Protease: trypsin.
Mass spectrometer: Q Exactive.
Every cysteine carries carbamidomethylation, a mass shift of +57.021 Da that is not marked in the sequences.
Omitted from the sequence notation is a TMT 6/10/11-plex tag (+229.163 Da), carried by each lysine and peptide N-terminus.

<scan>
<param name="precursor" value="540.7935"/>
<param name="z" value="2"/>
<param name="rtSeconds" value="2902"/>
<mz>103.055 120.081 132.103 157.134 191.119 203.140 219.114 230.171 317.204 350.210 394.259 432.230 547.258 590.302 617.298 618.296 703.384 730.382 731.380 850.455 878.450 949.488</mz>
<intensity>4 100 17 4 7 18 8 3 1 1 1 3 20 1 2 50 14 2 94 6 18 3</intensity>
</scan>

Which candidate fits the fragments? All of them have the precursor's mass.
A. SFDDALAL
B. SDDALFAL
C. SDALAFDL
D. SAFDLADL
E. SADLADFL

It's B: SDDALFAL. Compare the matched b and y ions: 5 for A, 10 for B, 4 for C, 3 for D and 3 for E.

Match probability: 99%
Matched peaks: 132.10 y1+, 203.14 y2+, 350.21 y3+, 317.20 b1+, 432.23 b2+, 547.26 b3+, 618.30 b4+, 731.38 b5+, 878.45 b6+, 949.49 b7+, 590.30 a4+, 703.38 a5+, 850.46 a6+, 191.12 int. FA-CO, 219.11 int. FA, 120.08 immonium F, 230.17 tag ion